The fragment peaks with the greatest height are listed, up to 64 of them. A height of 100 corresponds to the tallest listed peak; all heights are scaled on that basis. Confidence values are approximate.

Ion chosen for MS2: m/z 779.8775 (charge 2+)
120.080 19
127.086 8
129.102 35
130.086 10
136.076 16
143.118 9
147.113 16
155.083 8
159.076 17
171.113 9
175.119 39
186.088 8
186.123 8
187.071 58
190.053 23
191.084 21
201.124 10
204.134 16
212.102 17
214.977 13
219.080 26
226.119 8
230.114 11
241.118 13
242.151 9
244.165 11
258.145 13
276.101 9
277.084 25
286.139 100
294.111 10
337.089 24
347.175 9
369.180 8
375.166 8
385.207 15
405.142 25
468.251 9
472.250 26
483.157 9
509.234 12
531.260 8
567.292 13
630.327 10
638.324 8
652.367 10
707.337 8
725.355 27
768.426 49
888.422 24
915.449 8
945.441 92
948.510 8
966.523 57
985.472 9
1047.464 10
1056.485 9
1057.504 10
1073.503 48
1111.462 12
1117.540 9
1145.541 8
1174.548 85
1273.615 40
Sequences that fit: {"DAVVTQGYSATYGAR": "99%"}
Formula: C67H103N19O24
Protein: Clp R domain-containing protein (PANT1444_LOCUS13541, A0A7S0HT39)
Measured neutral mass: 1557.740 Da
Order not fixed by the main ion series: D1-A2, T11-A14
Matched peaks:
286.139 → b3
945.441 → y9
1174.548 → y11
187.071 → b2
1073.503 → y10
1273.615 → y12
175.119 → y1
725.355 → y7
888.422 → y8
212.102 → int(TQ-18)
159.076 → a2
136.076 → Y immonium
385.207 → b4
567.292 → y5
258.145 → a3
230.114 → int(TQ)
201.124 → int(VT)
143.118 → int(AV-28)
171.113 → int(AV)
638.324 → y6
186.088 → int(QG)

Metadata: Sample details: method: Q Exactive HF. Proteolysis was carried out with trypsin. Spectra were acquired by HCD fragmentation.